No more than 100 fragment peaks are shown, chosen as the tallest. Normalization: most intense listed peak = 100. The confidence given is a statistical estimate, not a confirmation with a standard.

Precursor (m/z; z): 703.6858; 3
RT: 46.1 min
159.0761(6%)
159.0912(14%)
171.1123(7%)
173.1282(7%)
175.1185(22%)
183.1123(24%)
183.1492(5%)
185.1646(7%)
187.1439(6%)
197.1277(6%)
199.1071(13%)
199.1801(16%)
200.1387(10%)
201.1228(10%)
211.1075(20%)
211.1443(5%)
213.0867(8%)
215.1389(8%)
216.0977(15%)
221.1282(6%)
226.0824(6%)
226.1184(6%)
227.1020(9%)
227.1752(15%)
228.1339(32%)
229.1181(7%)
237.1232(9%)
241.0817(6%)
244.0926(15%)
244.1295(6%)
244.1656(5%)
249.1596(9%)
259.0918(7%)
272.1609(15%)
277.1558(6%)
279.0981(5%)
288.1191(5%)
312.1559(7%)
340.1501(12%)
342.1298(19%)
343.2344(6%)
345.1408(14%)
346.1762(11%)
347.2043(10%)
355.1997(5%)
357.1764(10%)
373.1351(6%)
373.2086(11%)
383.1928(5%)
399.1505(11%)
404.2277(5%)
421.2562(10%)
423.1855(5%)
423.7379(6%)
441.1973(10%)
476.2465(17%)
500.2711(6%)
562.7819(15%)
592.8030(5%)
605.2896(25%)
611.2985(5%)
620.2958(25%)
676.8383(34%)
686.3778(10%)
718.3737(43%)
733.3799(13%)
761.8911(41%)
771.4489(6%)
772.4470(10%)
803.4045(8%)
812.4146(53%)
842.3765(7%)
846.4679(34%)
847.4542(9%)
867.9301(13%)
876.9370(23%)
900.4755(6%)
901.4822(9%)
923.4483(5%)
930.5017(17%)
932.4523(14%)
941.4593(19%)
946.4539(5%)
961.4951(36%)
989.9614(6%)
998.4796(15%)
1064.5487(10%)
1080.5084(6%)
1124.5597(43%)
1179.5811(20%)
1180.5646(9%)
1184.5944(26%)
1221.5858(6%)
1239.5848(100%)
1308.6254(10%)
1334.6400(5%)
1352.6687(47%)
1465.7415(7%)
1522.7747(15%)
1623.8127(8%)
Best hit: LNEETGLIDYDKLEETAR (0.99)
Modifications: none | Elemental formula: C90H145N23O35 | Calculated monoisotopic mass: 2108.0273 Da | Cleavages seen: 17 of 17 | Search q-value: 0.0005 | Neutral mass: 2108.036 Da | Order not fixed by the main ion series: none
Matched peaks: y1 = 175.12, y3 = 347.20, y4 = 476.25, y5 = 605.29, y6 = 718.37, y7 = 846.47, y7(2+) = 423.74, y8 = 961.50, y9 = 1124.56, y9(2+) = 562.78, y10 = 1239.58, y10(2+) = 620.30, y11 = 1352.67, y11(2+) = 676.84, y12 = 1465.74, y12(2+) = 733.38, y13 = 1522.77, y13(2+) = 761.89, y14 = 1623.81, y14(2+) = 812.41, y15(2+) = 876.94, y16(2+) = 941.46, y17(2+) = 998.48, b2 = 228.13, b3 = 357.18, b16(2+) = 932.45, y10-H2O = 1221.59, y14-H2O(2+) = 803.40, y15-H2O(2+) = 867.93, y17-NH3(2+) = 989.96, b2-NH3 = 211.11, b3-NH3 = 340.15, b16-H2O(2+) = 923.45, a2 = 200.14, int TG = 159.08, int GL = 171.11, int LI-CO = 199.18, int ID-CO = 201.12, int NE-CO = 216.10, int NE-H2O = 226.08, int LI = 227.18, int ID = 229.12, int EE-H2O = 241.08, int NE = 244.09, int DK = 244.13, int EE = 259.09, int TGL = 272.16, int DY = 279.10, int ETG = 288.12, int NEE = 373.14, int KLEE = 500.27

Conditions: The protease used was trypsin. Measurements were performed with Orbitrap Fusion Lumos as the instrument.